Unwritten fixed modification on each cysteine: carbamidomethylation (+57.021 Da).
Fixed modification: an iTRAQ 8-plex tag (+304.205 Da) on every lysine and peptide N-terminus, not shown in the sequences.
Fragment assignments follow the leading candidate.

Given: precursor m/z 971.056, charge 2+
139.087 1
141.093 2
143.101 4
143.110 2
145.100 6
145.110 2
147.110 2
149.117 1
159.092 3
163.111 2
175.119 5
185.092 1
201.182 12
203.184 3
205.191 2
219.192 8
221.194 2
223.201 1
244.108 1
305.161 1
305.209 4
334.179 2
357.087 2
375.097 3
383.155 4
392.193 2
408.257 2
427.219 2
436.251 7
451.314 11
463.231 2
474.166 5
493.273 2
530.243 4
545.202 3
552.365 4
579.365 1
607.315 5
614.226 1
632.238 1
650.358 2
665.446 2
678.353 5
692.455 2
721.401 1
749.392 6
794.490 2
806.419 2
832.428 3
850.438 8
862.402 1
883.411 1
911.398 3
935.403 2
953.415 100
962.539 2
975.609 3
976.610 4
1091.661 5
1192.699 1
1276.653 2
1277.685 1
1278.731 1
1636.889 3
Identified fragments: y1 +K 451.314; y2 +T 552.365; y3 +I 665.446; y4 +E 794.490; y7 +PTV 1091.661; y8 +T 1192.699; b1 +M 436.251; b2 +G 493.273; b3 +N 607.315; b4 +A 678.353; b5 +A 749.392; b6 +T 850.438; b10 1276.653; b6-H2O 832.428; a1 408.257; a4 650.358; p-NH3²⁺ 962.539; int. PTVE 427.219; intact tag 305.209
Candidate sequences:
* MGNAATPTVEITK, 0.99
Chemical formula: C70[13C]14H145N21[15N]2O26S
Monoisotopic mass: 1940.0862 Da
Matched intensity: 25%
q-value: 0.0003
Source protein: Fatty-acid binding protein (C7M84_012927, E2IH93)
Species: Penaeus vannamei
Neutral mass: 1940.097 Da

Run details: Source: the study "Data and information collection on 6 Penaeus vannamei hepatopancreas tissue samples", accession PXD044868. The sample derives from Penaeus vannamei. Peptides were generated by digestion with trypsin. MS used: Q Exactive HF.